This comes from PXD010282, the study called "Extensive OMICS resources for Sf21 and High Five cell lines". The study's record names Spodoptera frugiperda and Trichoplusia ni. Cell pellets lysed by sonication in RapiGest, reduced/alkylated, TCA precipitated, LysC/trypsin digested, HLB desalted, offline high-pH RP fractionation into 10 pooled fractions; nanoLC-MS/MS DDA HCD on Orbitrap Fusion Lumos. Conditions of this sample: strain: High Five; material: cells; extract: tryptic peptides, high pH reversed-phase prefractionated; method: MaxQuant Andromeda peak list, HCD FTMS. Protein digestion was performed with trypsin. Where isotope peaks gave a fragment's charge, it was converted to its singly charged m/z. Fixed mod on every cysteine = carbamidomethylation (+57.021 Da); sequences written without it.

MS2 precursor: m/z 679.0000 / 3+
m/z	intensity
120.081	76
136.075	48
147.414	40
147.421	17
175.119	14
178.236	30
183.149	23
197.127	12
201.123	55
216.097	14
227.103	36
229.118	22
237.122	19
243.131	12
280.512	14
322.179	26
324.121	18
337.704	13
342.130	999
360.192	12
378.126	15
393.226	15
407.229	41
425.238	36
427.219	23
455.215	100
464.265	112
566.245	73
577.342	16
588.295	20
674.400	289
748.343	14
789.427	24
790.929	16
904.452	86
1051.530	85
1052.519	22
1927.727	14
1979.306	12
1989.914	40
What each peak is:
ion	m/z
y1+	175.119
y3+	393.226
y4+	464.265
y5+	577.342
y6+	674.400
y6++	337.704
y7+	789.427
y8+	904.452
y9+	1051.530
b2+	229.118
b4-H2O+	425.238
b5-H2O+	588.295
a2+	201.123
imm. F	120.081
imm. Y	136.075
Plausible peptides: {"EVLTYYSQFDDPIAAFR": "near certain, 99%"}
Error: +2.3 ppm | Share of listed intensity explained: 36% | Bonds covered: 9 of 16 | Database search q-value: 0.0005 | Neutral mass: 2033.978 Da | Residues the ladder does not order: E1-V2, L3-Q8, A15-F16